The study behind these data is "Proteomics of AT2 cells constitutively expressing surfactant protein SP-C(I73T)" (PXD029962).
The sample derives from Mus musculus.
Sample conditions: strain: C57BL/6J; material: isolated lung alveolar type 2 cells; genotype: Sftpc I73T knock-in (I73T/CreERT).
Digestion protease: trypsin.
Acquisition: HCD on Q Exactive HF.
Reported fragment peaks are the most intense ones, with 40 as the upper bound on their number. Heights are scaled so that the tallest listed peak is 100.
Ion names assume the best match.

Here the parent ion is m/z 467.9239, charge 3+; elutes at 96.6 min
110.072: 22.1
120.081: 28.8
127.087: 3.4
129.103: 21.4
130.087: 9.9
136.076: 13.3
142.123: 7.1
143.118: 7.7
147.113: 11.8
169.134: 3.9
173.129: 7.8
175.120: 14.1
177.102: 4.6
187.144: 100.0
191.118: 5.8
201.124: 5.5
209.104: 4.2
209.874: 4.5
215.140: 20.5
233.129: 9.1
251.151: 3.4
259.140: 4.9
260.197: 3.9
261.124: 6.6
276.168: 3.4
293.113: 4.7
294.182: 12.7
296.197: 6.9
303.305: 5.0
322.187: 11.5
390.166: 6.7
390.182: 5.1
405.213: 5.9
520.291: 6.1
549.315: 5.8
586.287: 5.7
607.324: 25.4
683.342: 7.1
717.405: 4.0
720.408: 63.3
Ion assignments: 147.113 -> y1; 294.182 -> y2; 586.287 -> y4; 683.342 -> y5; 322.187 -> b3; 549.315 -> b5; 129.103 -> y1-18; 130.087 -> y1-17; 405.213 -> y3-18; 390.166 -> PYE internal; 110.072 -> immonium H; 120.081 -> immonium F; 136.076 -> immonium Y
Putative IDs:
1) LAHLNLGPYEFK (99%)
Precursor error: +3.3 ppm
Cleavages seen: 6 of 11
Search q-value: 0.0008
Species: Mus musculus
Measured neutral mass: 1400.750 Da
Residues the ladder does not order: L1-H3, L4-N5, L6-G7, Y9-E10